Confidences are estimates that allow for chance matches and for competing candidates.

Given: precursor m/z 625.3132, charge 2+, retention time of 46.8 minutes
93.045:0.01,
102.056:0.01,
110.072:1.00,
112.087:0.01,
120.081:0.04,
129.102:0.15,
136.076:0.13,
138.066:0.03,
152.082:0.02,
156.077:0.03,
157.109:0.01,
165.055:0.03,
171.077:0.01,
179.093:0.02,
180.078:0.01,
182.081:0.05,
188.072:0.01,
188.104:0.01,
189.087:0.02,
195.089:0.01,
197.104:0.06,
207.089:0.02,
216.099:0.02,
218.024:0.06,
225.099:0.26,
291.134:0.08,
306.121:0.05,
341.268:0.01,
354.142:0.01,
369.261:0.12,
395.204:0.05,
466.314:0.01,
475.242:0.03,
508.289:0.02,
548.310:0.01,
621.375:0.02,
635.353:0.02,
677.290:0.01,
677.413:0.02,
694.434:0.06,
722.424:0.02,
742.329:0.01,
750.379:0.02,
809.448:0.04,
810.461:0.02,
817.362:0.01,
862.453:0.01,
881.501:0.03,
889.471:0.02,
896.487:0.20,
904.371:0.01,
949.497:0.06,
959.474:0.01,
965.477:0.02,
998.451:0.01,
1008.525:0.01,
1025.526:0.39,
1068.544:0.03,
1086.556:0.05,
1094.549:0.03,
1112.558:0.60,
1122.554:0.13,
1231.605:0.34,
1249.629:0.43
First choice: HSESSTLIGRY - very high
Modifications: none | Calculated monoisotopic mass: 1248.6099 Da | Error: +1.6 ppm | Explained intensity: 60% | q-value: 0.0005 | From protein: Bone morphogenetic protein 1 (BMP1, P13497) | Location: 499-509 | Residues whose order the peaks leave open: G9-R10
Peak assignments:
102.056  imm E
110.072  imm H
112.087  imm R-NH3
136.076  imm Y
171.077  ST-H2O internal
182.081  y1
189.087  ST internal
197.104  a2
207.089  b2-H2O
225.099  b2
306.121  b6-H2O++
354.142  b3
395.204  y3
508.289  y4
621.375  y5
722.424  y6
809.448  y7
896.487  y8
1025.526  y9
1068.544  b10
1094.549  y10-H2O
1112.558  y10

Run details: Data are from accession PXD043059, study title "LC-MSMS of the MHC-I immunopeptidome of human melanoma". Species sampled: Homo sapiens. Experimental condition: extract: MHC class I immunoprecipitated peptides. The workflow contained no protease digestion step. Acquisition instrument: orbitrap.